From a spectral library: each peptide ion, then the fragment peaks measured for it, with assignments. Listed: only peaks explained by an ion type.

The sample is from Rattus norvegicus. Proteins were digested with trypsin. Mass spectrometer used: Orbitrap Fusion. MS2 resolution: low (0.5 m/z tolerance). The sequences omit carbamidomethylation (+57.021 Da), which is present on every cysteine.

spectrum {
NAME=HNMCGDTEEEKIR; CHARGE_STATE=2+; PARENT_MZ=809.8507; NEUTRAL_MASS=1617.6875
m/z	Height	Annotation
175.1	2690	y1
224.2	1002	a2
235.0	1113	b2-NH3
252.0	10000	b2
271.1	1287	y2-NH3
365.1	3455	b3-H2O
383.2	2051	b3
416.4	1870	y3
600.4	1294	b5
618.8	1395	y10++
904.4	3093	y7
905.3	1003	y7 iso1
1076.5	1493	y9
1219.6	1069	y10-NH3
1236.6	3794	y10
1367.6	5127	y11
}
P(correct): 99%